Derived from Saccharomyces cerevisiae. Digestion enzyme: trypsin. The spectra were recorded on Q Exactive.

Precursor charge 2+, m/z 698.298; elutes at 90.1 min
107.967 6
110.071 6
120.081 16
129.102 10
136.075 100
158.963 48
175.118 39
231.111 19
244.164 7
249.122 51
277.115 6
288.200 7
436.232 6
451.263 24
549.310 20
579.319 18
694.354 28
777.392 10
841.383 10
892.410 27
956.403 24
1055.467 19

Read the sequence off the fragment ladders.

The precursor at m/z 698.298 with charge 2+ has a neutral mass of 1394.581 Da.

y series | from C-terminus | start H2O + H+ (19.018):
y1 175.118: +156.100 = R
y2 288.200: +113.082 = L/I
y3 451.263: +163.063 = Y
y4 579.319: +128.056 = Q
y5 694.354: +115.035 = D
y6 841.383: +147.029 = M(+15.99)
y7 956.403: +115.020 = D
From the final y ion to the full peptide (MH+): 439.19 = an unassigned stretch

These steps get as far as [gap 439.19]DM[Oxidation]DQYLR, leaving the gaps open. I and L are not distinguished.

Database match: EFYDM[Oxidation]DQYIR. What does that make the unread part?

EFY accounts for the 439.19 gap (calc. 439.174).
Total: 1394.581 Da calculated, 1394.581 Da from the precursor.

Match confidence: very strong, 99%
Peak labels: 175.118 is y1, 288.200 is y2, 451.263 is y3, 579.319 is y4, 694.354 is y5, 841.383 is y6, 956.403 is y7, 277.115 is b2, 892.410 is y7-CH4SO, 1055.467 is y8-CH4SO, 249.122 is a2, 120.081 is imm(F), 136.075 is imm(Y)